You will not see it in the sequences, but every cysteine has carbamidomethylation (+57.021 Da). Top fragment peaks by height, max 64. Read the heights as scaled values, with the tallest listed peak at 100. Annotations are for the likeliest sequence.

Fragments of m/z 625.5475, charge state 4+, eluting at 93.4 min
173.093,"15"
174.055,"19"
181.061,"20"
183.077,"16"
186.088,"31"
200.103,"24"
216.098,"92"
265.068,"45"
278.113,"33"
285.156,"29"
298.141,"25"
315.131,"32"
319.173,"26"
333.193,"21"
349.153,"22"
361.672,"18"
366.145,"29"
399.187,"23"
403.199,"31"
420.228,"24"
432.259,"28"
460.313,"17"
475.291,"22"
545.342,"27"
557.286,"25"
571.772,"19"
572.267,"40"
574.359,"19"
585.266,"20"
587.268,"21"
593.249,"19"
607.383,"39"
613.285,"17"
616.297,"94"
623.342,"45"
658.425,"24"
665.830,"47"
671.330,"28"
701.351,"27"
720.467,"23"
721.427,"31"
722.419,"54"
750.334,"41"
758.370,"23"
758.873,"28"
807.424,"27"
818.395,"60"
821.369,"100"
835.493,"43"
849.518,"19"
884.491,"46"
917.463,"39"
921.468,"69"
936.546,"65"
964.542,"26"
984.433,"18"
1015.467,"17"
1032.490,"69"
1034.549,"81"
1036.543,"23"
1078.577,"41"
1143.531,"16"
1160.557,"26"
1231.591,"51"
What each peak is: 333.193 y2, 420.228 y3, 557.286 y4, 671.330 y5, 818.395 y6, 917.463 y7, 1032.490 y8, 1160.557 y9, 1231.591 y10, 616.297 y10²⁺, 665.830 y11²⁺, 701.351 y12²⁺, 758.370 y13²⁺, 587.268 b5, 750.334 b6, 821.369 b7, 984.433 b8, 585.266 b10²⁺, 403.199 y3-NH3, 1015.467 y8-NH3, 1143.531 y9-NH3, 571.772 y9-H2O²⁺, 572.267 y9-NH3²⁺, 285.156 int. NAV, 315.131 int. AQD, 349.153 int. AYN, 758.873 y13²⁺ iso1
Proposed sequence: LDKDDYAYNAVAQDVFNHSWK
Probability correct: 99%
Other contenders: -
PTMs: none | Calculated mass: 2498.1503 Da | Matched intensity: 44% | From protein: TATA box-binding protein-associated factor RNA polymerase I subunit A (TAF1A, Q15573) | Protein positions: 201-221 | Species: Homo sapiens | Precursor neutral mass: 2498.161 Da

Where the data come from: Biological source: Homo sapiens. The proteins were cleaved with trypsin. Peptide fragmentation: HCD.